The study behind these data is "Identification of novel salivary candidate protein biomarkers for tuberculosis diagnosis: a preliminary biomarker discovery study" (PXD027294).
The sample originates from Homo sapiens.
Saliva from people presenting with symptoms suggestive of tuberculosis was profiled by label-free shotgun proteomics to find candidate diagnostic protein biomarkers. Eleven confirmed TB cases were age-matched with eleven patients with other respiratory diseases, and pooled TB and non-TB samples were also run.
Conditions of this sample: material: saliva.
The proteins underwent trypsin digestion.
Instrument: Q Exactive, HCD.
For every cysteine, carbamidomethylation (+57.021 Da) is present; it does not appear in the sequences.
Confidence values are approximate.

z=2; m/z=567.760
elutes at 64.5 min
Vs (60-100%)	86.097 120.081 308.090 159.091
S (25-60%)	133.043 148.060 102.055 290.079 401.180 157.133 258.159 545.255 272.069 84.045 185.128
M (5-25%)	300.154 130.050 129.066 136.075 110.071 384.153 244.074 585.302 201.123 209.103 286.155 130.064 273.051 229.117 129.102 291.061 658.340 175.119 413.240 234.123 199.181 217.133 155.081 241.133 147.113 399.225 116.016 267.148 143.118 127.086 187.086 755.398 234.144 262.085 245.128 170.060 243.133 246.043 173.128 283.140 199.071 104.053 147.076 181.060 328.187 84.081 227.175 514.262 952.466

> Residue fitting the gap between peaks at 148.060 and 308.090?
Gap: 160.030 | Match: cysteine (C) with carbamidomethylation | Residue mass: 160.031

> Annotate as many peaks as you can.
148.060 (y1 +E), 308.090 (y2 +C), 286.155 (b2 +WV), 401.180 (b3 +D), 514.262 (b4 +I), 585.302 (b5 +A), 130.050 (y1-H2O), 290.079 (y2-H2O), 258.159 (a2), 300.154 (internal DIA), 328.187 (internal VDI), 399.225 (internal VDIA), 413.240 (internal DIAL), 84.045 (Imm-E-H2O), 86.097 (Imm-L/I), 102.055 (Imm-E), 133.043 (Imm-C(cam)), 159.091 (Imm-W)

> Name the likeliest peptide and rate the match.
WVDIALECE (confidence 99%)

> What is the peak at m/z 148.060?
mz=148.060; ion=y1; description=the last residue (E), charge 1+

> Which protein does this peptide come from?
Pancreatic alpha-amylase (AMY2A, P04746), residues 36 to 44 (shared; other genes: 2).

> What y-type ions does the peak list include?
y1 and y2.

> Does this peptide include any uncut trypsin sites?
Missed sites: 0.